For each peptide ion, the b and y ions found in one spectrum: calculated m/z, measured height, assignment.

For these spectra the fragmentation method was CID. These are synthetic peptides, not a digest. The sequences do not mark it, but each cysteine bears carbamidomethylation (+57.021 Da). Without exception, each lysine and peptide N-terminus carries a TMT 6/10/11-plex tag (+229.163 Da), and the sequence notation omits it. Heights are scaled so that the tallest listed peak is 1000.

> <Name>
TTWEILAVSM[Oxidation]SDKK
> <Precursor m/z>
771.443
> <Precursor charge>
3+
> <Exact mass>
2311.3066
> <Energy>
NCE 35
# mass/charge, height, Annotation
331.218, 108, b1
367.270, 1000, y2++
376.276, 290, y1
424.784, 75, y3++
432.266, 75, b2
468.300, 118, y4++
541.818, 32, y5++
585.334, 118, y6++
618.345, 97, b3
634.868, 97, y7++
670.386, 129, y8++
726.928, 140, y9++
733.534, 226, y2
747.387, 301, b4
783.470, 75, y10++
847.992, 75, y11++
848.561, 140, y3
860.472, 301, b5
935.593, 129, y4
941.031, 118, y12++
969.026, 129, b13++
973.556, 172, b6
991.555, 172, y13++
1044.593, 258, b7
1082.628, 43, y5
1143.661, 183, b8
1169.660, 86, y6
1230.693, 54, b9
1268.728, 11, y7
1339.766, 21, y8
1579.787, 86, b12
//

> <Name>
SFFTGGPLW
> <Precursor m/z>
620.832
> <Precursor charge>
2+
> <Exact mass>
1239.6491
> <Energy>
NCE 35
# mass/charge, height, Annotation
205.097, 126, y1
317.202, 18, b1
318.181, 30, y2
415.234, 151, y3
464.271, 42, b2
472.255, 96, y4
529.277, 126, y5
611.339, 1000, b3
630.325, 72, y6
712.387, 108, b4
769.408, 72, b5
777.393, 18, y7
826.430, 205, b6
923.482, 24, b7
924.461, 18, y8
1036.567, 603, b8
//

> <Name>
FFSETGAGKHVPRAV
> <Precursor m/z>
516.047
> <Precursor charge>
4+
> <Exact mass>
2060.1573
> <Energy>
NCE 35
# mass/charge, height, Annotation
339.706, 80, y6++
345.224, 10, y3
364.900, 50, y8+++
377.239, 70, b1
388.579, 80, y9+++
407.586, 150, y10+++
441.268, 650, y11+++
442.277, 730, y4
484.282, 70, y12+++
507.614, 600, b10+++
524.307, 140, b2
540.636, 320, b11+++
541.346, 210, y5
546.846, 420, y8++
562.316, 20, y14+++
572.987, 10, b12+++
582.364, 270, y9++
611.339, 1000, b3
648.700, 40, b14+++
661.399, 480, y11++
678.405, 130, y6
692.387, 310, b9++
725.920, 60, y12++
740.382, 340, b4
760.917, 30, b10++
769.436, 20, y13++
841.429, 50, b5
842.970, 20, y14++
898.451, 50, b6
969.488, 20, b7
//

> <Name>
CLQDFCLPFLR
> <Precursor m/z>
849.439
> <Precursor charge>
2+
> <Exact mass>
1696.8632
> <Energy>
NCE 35
# mass/charge, height, Annotation
288.203, 30, y2
390.201, 180, b1
435.271, 20, y3
503.285, 90, b2
532.324, 210, y4
534.271, 110, y8++
598.300, 100, y9++
631.344, 150, b3
645.408, 80, y5
746.370, 980, b4
805.439, 140, y6
893.439, 100, b5
952.507, 1000, y7
1053.469, 230, b6
1067.534, 150, y8
1166.554, 320, b7
1195.593, 150, y9
1263.606, 10, b8
1308.677, 150, y10
1410.675, 80, b9
1523.759, 120, b10
//